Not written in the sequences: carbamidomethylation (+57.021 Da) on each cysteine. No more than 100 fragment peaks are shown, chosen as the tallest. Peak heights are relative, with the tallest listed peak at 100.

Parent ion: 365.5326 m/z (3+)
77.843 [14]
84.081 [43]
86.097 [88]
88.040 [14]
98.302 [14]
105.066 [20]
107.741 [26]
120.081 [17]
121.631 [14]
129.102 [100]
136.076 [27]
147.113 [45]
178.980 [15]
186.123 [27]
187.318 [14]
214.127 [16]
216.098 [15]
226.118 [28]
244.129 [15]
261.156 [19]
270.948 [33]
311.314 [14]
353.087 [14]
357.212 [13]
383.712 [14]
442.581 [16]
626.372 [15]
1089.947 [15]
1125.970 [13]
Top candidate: SQLDKYVNK 98%
Modifications: none | Molecular formula: C48H79N13O16 | Calculated mass: 1093.5768 Da | Error: -0.7 ppm | Intensity explained: 55% | Bonds covered: 4 of 8 | Observed mass: 1093.576 Da
Peak assignments: 84.081 = immonium K-NH3; 86.097 = immonium L/I; 88.040 = immonium D; 129.102 = y1-H2O; 136.076 = immonium Y; 147.113 = y1; 216.098 = b2; 244.129 = y2-NH3; 261.156 = y2; 357.212 = int(LDK); 383.712 = y6 2+

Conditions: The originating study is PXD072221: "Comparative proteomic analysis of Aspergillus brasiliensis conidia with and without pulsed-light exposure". The sample originates from Aspergillus brasiliensis CBS 101740. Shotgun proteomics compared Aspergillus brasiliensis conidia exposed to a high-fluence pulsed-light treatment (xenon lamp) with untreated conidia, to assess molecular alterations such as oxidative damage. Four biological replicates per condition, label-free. Experimental condition: strain: CBS 101740; material: conidia; treatment: untreated control; dose: 0 J/cm2. Enzyme used for proteolysis: trypsin. The data come from Q Exactive HF.